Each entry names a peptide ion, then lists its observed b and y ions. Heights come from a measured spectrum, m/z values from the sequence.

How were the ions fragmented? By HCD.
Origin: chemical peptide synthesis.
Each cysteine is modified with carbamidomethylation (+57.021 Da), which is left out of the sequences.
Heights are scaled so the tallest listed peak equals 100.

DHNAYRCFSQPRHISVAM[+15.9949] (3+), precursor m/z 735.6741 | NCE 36
{166.053, 100}[y1] {237.090, 63}[y2] {253.093, 64}[b2] {336.159, 4}[y3] {367.136, 12}[b3] {423.191, 2}[y4]
{438.173, 7}[b4] {459.188, 1}[b7++] {532.722, 2}[b8++] {576.238, 2}[b9++] {640.267, 3}[b10++] {766.844, 14}[b12++]
{835.374, 21}[b13++] {884.424, 3}[y14++] {891.916, 8}[b14++] {919.943, 4}[y15++] {935.432, 20}[b15++] {976.965, 11}[y16++]
{984.966, 15}[b16++] {1020.484, 11}[b17++] {1279.527, 2}[b10]

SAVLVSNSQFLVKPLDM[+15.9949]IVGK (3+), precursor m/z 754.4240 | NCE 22
{147.113, 1}[y1] {159.076, 15}[b2] {204.134, 2}[y2] {258.145, 77}[b3] {303.203, 1}[y3] {371.229, 60}[b4]
{444.747, 2}[y8++] {470.297, 38}[b5] {508.794, 7}[y9++] {557.329, 6}[b6] {558.328, 4}[y10++] {563.322, 2}[y5]
{614.870, 2}[y11++] {671.372, 1}[b7] {687.393, 1}[b13++] {688.405, 2}[y12++] {752.434, 2}[y13++] {758.404, 1}[b8]
{795.950, 7}[y14++] {852.971, 18}[y15++] {886.463, 1}[b9] {888.486, 9}[y8] {896.487, 100}[y16++] {946.021, 69}[y17++]
{1002.564, 43}[y18++] {1016.581, 1}[y9] {1033.531, 1}[b10] {1052.098, 5}[y19++] {1146.615, 1}[b11] {1245.684, 1}[b12]

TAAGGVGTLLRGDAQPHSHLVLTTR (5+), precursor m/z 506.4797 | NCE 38
{173.092, 100}[b2] {175.119, 37}[y1] {244.129, 10}[b3] {276.167, 7}[y2] {377.214, 25}[y3] {420.259, 14}[y7++]
{463.775, 9}[y8++] {490.298, 57}[y4] {532.304, 17}[y9++] {563.304, 5}[y15+++] {580.830, 32}[y10++] {589.367, 65}[y5]
{600.999, 7}[y16+++] {638.694, 7}[y17+++] {644.860, 2}[y11++] {672.376, 18}[y18+++] {680.364, 15}[b21+++] {680.378, 15}[y12++]
{691.383, 65}[y19+++] {702.451, 57}[y6] {724.406, 10}[y20+++] {728.394, 5}[b9] {733.392, 5}[b16++] {743.413, 10}[y21+++]
{762.421, 17}[y22+++] {766.402, 7}[y14++] {785.424, 5}[b24+++] {839.510, 54}[y7] {926.542, 84}[y8] {957.537, 4}[y17++]
{1063.601, 19}[y9] {1160.653, 13}[y10] {1359.749, 2}[y12]

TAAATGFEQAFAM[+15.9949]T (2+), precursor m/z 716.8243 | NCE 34
{120.066, 10}[y1] {173.092, 95}[b2] {244.129, 100}[b3] {267.101, 71}[y2] {315.166, 24}[b4] {338.138, 25}[y3]
{416.214, 10}[b5] {473.235, 6}[b6] {485.206, 8}[y4] {556.244, 4}[y5] {620.304, 10}[b7] {684.302, 3}[y6]
{749.346, 7}[b8] {877.405, 11}[b9] {948.442, 19}[b10] {1095.510, 3}[b11]

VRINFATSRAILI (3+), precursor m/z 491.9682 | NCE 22
{132.102, 23}[y1] {242.156, 1}[b4++] {245.186, 15}[y2] {315.690, 3}[b5++] {351.208, 5}[b6++] {387.248, 1}[y7++]
{401.732, 2}[b7++] {483.304, 5}[b4] {523.299, 1}[b9++] {558.817, 9}[b10++] {615.359, 69}[b11++] {630.372, 13}[b5]
{671.901, 100}[b12++] {701.409, 4}[b6] {773.488, 19}[y7] {844.525, 2}[y8]

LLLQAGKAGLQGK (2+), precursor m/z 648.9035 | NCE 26
{147.113, 3}[y1] {204.134, 16}[y2] {227.175, 48}[b2] {332.193, 4}[y3] {340.259, 13}[b3] {415.248, 2}[y9++]
{468.318, 9}[b4] {479.277, 22}[y10++] {502.298, 7}[y5] {535.819, 100}[y11++] {539.355, 11}[b5] {573.336, 16}[y6]
{592.362, 20}[y12++] {701.430, 3}[y7] {724.472, 3}[b7] {758.452, 45}[y8] {795.509, 3}[b8] {829.489, 46}[y9]
{957.548, 32}[y10] {965.614, 6}[b10] {1070.632, 24}[y11] {1093.673, 7}[b11]

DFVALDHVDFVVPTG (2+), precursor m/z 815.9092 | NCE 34
{177.087, 14}[y2] {263.103, 5}[b2] {274.140, 100}[y3] {362.171, 6}[b3] {373.208, 6}[y4] {433.208, 5}[b4]
{506.740, 1}[b9++] {546.292, 2}[b5] {580.275, 2}[b10++] {661.319, 3}[b6] {798.378, 17}[b7] {897.446, 16}[b8]
{1012.473, 17}[b9] {1159.542, 24}[b10] {1258.610, 22}[b11] {1357.679, 10}[b12]

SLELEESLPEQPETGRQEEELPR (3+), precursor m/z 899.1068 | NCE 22
{175.119, 1}[y1] {201.123, 10}[b2] {272.172, 1}[y2] {330.166, 17}[b3] {385.256, 1}[y3] {443.250, 7}[b4]
{514.298, 1}[y4] {557.286, 1}[y9++] {572.293, 7}[b5] {607.810, 1}[y10++] {643.341, 1}[y5] {701.335, 6}[b6]
{720.857, 11}[y12++] {772.384, 1}[y6] {784.887, 3}[y13++] {788.367, 5}[b7] {849.408, 2}[y14++] {897.935, 100}[y15++]
{898.439, 84}[b16++] {900.442, 1}[y7] {901.451, 5}[b8] {954.477, 14}[y16++] {997.993, 22}[y17++] {998.504, 21}[b9]
{1056.543, 1}[y8] {1062.514, 17}[y18++] {1127.035, 15}[y19++] {1127.547, 17}[b10] {1183.577, 8}[y20++] {1248.098, 4}[y21++]
{1255.605, 1}[b11]

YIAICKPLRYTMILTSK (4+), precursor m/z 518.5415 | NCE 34
{147.113, 58}[y1] {234.145, 37}[y2] {277.155, 24}[b2] {335.193, 32}[y3] {348.192, 13}[b3] {448.277, 25}[y4]
{537.630, 28}[y13+++] {561.361, 7}[y5] {575.325, 24}[y14+++] {599.004, 81}[y15+++] {613.340, 8}[b15+++] {613.352, 8}[y10++]
{636.698, 11}[y16+++] {639.855, 9}[b10++] {661.879, 100}[y11++] {690.379, 4}[b11++] {725.926, 31}[y12++] {805.941, 89}[y13++]
{862.484, 16}[y14++] {898.002, 8}[y15++] {954.544, 4}[y16++] {1322.750, 5}[y11]

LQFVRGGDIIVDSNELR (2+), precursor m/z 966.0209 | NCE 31
{175.119, 37}[y1] {242.150, 26}[b2] {288.203, 40}[y2] {389.218, 14}[b3] {531.289, 4}[y4] {550.317, 3}[b10++]
{618.321, 100}[y5] {644.388, 10}[b5] {657.364, 3}[b12++] {733.348, 7}[y6] {771.915, 3}[y14++] {822.423, 4}[b15++]
{832.416, 10}[y7] {845.450, 9}[y15++] {873.458, 64}[b8] {909.479, 3}[y16++] {945.500, 12}[y8] {986.542, 12}[b9]
{1058.584, 46}[y9] {1099.626, 10}[b10] {1173.611, 3}[y10] {1198.694, 11}[b11] {1230.632, 5}[y11] {1287.654, 31}[y12]
{1313.721, 74}[b12] {1400.753, 4}[b13] {1514.796, 4}[b14] {1643.839, 22}[b15] {1756.923, 7}[b16]

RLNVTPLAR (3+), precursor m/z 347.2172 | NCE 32
{175.119, 26}[y1] {228.650, 7}[y4++] {246.156, 10}[y2] {270.192, 7}[b2] {292.679, 3}[b5++] {359.240, 16}[y3]
{384.235, 68}[b3] {456.293, 100}[y4] {483.304, 37}[b4] {557.341, 3}[y5] {584.352, 2}[b5]